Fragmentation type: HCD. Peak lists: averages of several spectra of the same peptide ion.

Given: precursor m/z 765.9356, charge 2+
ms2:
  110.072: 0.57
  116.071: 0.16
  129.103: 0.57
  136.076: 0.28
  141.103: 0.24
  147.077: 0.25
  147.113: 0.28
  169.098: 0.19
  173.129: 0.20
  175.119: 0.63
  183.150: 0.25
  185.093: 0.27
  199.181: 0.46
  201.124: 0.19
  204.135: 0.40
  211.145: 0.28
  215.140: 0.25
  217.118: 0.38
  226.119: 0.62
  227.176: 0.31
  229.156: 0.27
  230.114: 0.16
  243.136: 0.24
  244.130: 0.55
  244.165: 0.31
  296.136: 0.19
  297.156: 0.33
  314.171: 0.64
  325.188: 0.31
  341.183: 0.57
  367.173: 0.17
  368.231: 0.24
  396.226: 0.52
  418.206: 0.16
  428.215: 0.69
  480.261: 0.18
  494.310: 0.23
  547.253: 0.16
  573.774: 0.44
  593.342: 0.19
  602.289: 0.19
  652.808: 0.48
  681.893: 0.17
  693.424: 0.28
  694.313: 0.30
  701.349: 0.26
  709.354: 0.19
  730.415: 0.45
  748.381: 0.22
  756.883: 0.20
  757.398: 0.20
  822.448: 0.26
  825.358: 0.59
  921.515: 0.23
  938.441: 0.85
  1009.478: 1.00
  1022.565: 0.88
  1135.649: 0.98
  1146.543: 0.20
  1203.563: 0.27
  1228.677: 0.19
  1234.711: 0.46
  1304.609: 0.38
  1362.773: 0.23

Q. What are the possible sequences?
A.
* APQVITVSRFEVGK (near certain, 99%)

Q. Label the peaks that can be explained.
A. 147.113 [y1] | 204.135 [y2] | 822.448 [y7] | 921.515 [y8] | 1022.565 [y9] | 1135.649 [y10] | 1234.711 [y11] | 1362.773 [y12] | 681.893 [y12²⁺] | 730.415 [y13²⁺] | 169.098 [b2] | 297.156 [b3] | 396.226 [b4] | 1228.677 [b11] | 129.103 [y1-H2O] | 141.103 [a2] | 368.231 [a4] | 325.188 [internal-PQV]